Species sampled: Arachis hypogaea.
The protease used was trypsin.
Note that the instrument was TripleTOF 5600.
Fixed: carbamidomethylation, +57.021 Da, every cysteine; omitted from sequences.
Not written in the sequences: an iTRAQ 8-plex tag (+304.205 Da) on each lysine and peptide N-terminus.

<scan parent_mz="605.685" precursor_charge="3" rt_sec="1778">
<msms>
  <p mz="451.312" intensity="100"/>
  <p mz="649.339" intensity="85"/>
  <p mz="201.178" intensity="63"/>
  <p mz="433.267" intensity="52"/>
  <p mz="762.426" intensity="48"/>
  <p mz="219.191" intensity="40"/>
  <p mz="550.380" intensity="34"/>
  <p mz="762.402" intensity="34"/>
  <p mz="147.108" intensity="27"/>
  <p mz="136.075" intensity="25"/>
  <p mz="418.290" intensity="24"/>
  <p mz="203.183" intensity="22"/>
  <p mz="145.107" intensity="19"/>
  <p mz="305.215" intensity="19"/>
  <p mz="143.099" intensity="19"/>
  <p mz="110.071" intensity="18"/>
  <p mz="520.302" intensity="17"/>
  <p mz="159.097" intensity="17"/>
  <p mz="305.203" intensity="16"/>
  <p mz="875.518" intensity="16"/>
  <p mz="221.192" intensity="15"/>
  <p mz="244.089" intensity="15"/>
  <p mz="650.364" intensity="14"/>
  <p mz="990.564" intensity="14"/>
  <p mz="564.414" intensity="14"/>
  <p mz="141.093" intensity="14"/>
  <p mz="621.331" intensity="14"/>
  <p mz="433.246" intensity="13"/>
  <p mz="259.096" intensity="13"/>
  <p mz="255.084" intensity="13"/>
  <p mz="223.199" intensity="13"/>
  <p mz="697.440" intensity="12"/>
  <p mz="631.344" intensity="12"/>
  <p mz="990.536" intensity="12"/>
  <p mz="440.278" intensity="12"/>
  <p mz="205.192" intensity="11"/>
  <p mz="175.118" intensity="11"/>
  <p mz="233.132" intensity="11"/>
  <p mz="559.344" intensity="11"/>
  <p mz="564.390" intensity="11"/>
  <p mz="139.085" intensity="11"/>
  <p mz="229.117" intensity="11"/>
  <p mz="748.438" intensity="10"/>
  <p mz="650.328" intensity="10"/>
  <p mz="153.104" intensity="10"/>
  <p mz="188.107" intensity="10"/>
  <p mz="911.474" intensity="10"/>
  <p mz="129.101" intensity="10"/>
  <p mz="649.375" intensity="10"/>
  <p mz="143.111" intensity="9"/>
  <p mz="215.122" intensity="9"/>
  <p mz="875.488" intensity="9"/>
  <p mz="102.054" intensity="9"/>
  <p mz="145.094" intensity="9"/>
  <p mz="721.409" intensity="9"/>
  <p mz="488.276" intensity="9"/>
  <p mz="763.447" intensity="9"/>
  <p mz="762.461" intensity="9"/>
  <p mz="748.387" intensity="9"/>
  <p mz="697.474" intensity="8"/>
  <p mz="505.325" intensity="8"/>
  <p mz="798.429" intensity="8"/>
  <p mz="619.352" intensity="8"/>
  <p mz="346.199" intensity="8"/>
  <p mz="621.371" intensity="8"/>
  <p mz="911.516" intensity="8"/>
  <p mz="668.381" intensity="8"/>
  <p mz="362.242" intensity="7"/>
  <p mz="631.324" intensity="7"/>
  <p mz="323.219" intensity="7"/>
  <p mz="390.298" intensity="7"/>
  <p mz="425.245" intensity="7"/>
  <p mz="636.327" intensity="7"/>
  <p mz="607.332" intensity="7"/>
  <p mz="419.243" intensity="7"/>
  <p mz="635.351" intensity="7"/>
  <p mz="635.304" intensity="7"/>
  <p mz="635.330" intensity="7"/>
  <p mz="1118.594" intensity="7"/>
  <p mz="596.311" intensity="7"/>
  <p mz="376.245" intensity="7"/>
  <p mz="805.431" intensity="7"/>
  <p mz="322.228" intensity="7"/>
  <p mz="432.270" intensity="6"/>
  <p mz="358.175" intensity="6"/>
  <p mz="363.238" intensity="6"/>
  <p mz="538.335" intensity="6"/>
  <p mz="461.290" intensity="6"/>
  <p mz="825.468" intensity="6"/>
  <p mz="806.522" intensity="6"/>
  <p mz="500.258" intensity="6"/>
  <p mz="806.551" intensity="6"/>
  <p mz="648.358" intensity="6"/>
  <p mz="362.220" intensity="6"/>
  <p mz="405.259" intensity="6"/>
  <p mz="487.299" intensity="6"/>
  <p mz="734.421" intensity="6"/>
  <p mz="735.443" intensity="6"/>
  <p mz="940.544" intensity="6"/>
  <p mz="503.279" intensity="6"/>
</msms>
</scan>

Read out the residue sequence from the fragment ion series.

With m/z 605.685 and charge 3+, the precursor has a neutral mass of 1814.033 Da.

y series | from C-terminus | start H2O + H+ (19.018):
y1 451.312: +432.294 = K(+304.21)
y2 550.380: +99.068 = V
y(n) 940.544: +390.164 = an unassigned stretch
Remaining mass between the last y ion and MH+: 874.50 = an unassigned stretch

b ladder, starting at 1.007 for a proton, read from the N-terminus:
b1 433.267: +432.260 = Q with the terminal +304.21
b2 520.302: +87.035 = S
b3 649.339: +129.037 = E
b4 762.426: +113.087 = L/I
b5 875.518: +113.092 = L/I
b6 990.536: +115.018 = D
b7 1118.594: +128.058 = Q
From the last b ion up to MH+ less water: 678.44 = an unassigned stretch

Joining the ladders at b 1118.594 and y 550.380: 147.07 = F

Sequence matched: QSELIDQFVK (theoretical mass 1814.040 Da). Telling L from I takes more than these masses.

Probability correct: 99%
Interpreted peaks:
Imm-E 102.054
b1 433.267
y1 451.312
b2-NH3 503.279
b2 520.302
y2 550.380
b3-H2O 631.344
b3 649.339
b4 762.426
b5 875.518
y5 940.544
b6 990.536
b7 1118.594